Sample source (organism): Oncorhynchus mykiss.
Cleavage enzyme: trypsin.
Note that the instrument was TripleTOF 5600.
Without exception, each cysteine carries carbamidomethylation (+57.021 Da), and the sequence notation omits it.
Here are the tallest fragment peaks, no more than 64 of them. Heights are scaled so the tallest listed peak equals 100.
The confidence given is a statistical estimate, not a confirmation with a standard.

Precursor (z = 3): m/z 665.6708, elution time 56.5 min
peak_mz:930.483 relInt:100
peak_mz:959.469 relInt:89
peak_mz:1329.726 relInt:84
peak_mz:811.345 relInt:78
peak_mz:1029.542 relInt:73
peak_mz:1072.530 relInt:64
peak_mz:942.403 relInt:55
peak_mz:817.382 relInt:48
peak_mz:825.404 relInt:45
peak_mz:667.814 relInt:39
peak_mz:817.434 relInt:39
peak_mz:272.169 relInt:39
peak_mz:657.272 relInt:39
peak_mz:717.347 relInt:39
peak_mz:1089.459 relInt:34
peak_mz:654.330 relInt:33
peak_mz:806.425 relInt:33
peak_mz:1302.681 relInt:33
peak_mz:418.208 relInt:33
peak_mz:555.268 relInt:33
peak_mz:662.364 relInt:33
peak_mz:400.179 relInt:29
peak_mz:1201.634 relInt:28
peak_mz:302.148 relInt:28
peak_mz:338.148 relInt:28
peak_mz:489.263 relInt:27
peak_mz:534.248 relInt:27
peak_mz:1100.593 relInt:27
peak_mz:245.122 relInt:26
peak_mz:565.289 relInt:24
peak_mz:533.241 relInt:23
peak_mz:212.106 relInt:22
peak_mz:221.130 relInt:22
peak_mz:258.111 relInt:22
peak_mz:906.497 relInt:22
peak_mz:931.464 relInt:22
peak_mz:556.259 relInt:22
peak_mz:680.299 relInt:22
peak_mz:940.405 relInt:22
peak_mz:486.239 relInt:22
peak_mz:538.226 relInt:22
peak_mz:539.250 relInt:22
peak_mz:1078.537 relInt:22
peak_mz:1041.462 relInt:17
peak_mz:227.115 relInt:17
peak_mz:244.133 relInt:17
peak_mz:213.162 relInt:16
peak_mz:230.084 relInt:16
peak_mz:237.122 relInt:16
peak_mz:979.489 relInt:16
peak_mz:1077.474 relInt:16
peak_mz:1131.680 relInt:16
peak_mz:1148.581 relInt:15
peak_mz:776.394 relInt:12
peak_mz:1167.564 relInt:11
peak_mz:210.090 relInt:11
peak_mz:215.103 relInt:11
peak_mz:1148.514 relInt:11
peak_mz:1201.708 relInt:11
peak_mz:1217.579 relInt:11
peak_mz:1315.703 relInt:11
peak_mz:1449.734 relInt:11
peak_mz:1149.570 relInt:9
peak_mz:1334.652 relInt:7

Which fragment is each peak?
- y3 +NER, 418.21
- y4 +H, 555.27
- y5 +V, 654.33
- y6 +Y, 817.38
- y7 +L, 930.48
- y8 +V, 1029.54
- y9 +A, 1100.59
- y10 +T, 1201.63
- y11 +T, 1302.68
- y12 +F, 1449.73
- y4-NH3, 538.23

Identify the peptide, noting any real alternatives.
GSTQATFTTAVLYVHNER (0.99)